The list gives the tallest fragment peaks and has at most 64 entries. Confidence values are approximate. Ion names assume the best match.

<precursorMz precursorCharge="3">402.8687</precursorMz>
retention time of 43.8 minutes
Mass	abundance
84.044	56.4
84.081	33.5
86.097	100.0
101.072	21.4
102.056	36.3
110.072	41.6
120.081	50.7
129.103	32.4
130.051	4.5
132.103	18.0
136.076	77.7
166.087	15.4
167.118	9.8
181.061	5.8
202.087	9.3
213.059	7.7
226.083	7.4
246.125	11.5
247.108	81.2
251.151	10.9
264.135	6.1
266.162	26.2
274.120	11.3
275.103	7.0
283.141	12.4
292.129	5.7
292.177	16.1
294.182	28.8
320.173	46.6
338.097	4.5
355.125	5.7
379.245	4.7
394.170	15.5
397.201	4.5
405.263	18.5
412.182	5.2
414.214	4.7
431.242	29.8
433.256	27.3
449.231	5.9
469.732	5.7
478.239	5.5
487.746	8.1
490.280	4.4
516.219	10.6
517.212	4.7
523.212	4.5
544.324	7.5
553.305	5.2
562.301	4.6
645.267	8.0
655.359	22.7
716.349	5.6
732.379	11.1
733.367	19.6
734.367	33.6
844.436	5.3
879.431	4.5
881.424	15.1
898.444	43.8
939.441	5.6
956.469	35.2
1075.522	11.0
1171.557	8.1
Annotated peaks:
166.087	y(1)
294.182	y(2)
431.242	y(3)
544.324	y(4)
292.129	b(2)
414.214	y(3)-17
655.359	y(5)-18
898.444	y(7)-17
449.231	y(7)-18^2+
274.120	b(2)-18
275.103	b(2)-17
516.219	b(4)-18
645.267	b(5)-18
101.072	a(1)
264.135	a(2)
251.151	int LH
266.162	int HK
379.245	int LHK
84.044	imm. E-18
84.081	imm. K-17
86.097	imm. L/I
102.056	imm. E
110.072	imm. H
120.081	imm. F
136.076	imm. Y
Possible sequences:
  QYQNELHKF	0.99
Modified residues: none | Calculated mass: 1205.5829 Da | Precursor mass error: +1.1 ppm | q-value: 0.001 | Protein: Ras-related protein Rab-22A (RAB22A, Q9UL26) | Taxon: Homo sapiens | Observed mass: 1205.584 Da

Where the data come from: Source organism: Homo sapiens. The study maps the MHC class I immunopeptidome of human melanoma to identify tumor antigens for immunotherapy. HLA class I-bound peptides were immunopurified and sequenced by LC-MS/MS, and the peptides were identified against sample-specific databases built from RNA-sequencing. The deposited runs come from several melanoma samples (cell lines or tumor tissues), each injected once or twice, with no treatment groups. Sample conditions: extract: MHC class I immunoprecipitated peptides. A protease was not used on the sample before the peptides were measured. Measured on orbitrap.